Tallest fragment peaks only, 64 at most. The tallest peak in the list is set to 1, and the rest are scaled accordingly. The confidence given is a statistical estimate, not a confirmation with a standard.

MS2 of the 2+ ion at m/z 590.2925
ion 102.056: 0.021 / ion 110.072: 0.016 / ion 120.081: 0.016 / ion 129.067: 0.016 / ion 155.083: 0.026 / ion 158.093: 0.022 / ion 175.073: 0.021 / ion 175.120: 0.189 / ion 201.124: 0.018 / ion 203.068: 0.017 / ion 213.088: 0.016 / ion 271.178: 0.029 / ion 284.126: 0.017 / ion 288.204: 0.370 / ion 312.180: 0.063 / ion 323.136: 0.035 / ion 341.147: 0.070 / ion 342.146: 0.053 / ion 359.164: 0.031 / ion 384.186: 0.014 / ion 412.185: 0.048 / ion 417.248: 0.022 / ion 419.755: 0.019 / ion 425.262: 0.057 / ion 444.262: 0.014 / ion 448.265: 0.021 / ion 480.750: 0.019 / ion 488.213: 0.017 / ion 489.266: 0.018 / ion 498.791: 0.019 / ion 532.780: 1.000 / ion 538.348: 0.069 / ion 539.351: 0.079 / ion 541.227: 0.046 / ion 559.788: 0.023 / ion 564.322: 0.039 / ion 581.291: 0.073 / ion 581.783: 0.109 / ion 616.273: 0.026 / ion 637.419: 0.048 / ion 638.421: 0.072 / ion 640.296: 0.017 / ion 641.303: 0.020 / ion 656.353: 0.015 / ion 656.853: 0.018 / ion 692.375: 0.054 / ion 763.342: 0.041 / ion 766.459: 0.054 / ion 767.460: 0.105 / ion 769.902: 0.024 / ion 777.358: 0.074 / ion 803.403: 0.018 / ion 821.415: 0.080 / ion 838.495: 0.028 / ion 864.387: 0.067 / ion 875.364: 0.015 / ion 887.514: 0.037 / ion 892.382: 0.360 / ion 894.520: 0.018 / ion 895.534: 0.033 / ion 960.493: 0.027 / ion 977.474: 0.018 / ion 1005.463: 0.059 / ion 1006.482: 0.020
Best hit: DSREQFEIR
Estimated probability: 99%
Modified residues: none; Elemental formula: C49H78N16O18; Mass error: +2.1 ppm; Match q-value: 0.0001; From protein: Small ribosomal subunit protein uS10 (rpsJ, A0A1M6G7F8); Residues whose order the peaks leave open: none
Peak annotations:
y1: 175.120
y2: 288.204
y3: 417.248
y4: 564.322
y5: 692.375
y6: 821.415
y7++: 489.266
y8++: 532.780
b2: 203.068
b3: 359.164
b4: 488.213
b5: 616.273
b6: 763.342
b7: 892.382
b8: 1005.463
y1-NH3: 158.093
y2-NH3: 271.178
y6-H2O: 803.403
y7-NH3: 960.493
y7-NH3++: 480.750
b3-NH3: 342.146
b7-NH3: 875.364
a2: 175.073
a7: 864.387
a8: 977.474
parent-H2O++: 581.291
parent-NH3++: 581.783
imm(E): 102.056
imm(F): 120.081

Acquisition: This one is from Desulfofundulus sp. TPOSR. The sample: strain: TPOSR (DSM 110707); genome: GCF_011393055.1; material: cells; treatment: lactate (20 mM) as electron donor; time: mid-exponential phase. The digestion used trypsin. Instrument: Orbitrap Exploris 480, HCD.